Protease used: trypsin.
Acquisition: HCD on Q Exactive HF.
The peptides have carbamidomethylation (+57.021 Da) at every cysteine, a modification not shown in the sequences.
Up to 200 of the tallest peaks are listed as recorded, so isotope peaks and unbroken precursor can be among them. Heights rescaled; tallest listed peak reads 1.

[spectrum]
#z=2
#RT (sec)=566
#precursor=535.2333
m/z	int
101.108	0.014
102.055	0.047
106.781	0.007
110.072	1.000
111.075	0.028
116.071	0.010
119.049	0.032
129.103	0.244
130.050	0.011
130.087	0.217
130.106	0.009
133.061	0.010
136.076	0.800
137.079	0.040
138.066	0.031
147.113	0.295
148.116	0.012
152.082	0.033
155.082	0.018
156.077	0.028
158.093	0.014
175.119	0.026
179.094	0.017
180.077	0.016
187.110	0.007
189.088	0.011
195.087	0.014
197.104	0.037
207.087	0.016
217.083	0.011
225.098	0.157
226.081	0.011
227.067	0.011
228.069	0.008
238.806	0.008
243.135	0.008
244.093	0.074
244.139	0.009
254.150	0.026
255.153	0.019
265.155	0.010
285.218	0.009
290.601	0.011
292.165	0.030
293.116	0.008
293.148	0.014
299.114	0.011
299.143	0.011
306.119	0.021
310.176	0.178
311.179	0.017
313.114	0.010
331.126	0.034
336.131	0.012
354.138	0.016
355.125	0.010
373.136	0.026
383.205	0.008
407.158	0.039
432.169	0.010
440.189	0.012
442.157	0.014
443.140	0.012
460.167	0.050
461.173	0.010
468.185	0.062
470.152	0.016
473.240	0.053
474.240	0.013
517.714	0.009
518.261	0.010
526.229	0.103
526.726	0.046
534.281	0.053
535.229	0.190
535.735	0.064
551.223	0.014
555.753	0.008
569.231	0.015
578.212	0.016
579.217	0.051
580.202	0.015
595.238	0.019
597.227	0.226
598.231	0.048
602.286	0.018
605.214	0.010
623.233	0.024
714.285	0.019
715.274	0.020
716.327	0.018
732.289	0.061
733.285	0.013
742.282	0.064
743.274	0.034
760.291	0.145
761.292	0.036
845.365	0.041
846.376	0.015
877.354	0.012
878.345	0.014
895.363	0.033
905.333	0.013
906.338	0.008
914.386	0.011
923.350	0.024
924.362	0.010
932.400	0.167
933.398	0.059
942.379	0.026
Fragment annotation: [(147.113, "y1 +K"), (310.176, "y2 +Y"), (473.240, "y3 +Y"), (602.286, "y4 +E"), (716.327, "y5 +N"), (845.365, "y6 +E"), (932.400, "y7 +S"), (225.098, "b2 +HS"), (354.138, "b3 +E"), (468.185, "b4 +N"), (597.227, "b5 +E"), (299.114, "b5++"), (760.291, "b6 +Y"), (923.350, "b7 +Y"), (129.103, "y1-H2O"), (130.087, "y1-NH3"), (292.165, "y2-H2O"), (293.148, "y2-NH3"), (914.386, "y7-H2O"), (207.087, "b2-H2O"), (336.131, "b3-H2O"), (226.081, "b4-NH3++"), (579.217, "b5-H2O"), (580.202, "b5-NH3"), (290.601, "b5-NH3++"), (742.282, "b6-H2O"), (197.104, "a2"), (440.189, "a4"), (569.231, "a5"), (895.363, "a7"), (526.229, "precursor-H2O++"), (189.088, "int SE-CO"), (217.083, "int SE"), (244.093, "int EN"), (293.116, "int EY"), (313.114, "int SEN-H2O"), (331.126, "int SEN"), (355.125, "int ENE-H2O"), (373.136, "int ENE"), (407.158, "int NEY"), (460.167, "int SENE"), (101.108, "Imm-K"), (102.055, "Imm-E"), (110.072, "Imm-H"), (136.076, "Imm-Y"), (111.075, "Imm-H isotope"), (130.106, "y1-H2O isotope"), (137.079, "Imm-Y isotope"), (148.116, "y1 isotope"), (311.179, "y2 isotope"), (461.173, "int SENE isotope"), (474.240, "y3 isotope"), (526.726, "precursor-H2O++ isotope"), (598.231, "b5 isotope"), (761.292, "b6 isotope"), (846.376, "y6 isotope"), (933.398, "y7 isotope")]
Peptide: HSENEYYK
Match confidence: 99%
Precursor mass error: +0.8 ppm
Cleavages seen: 7 of 7
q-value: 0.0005
Residues the ladder does not order: none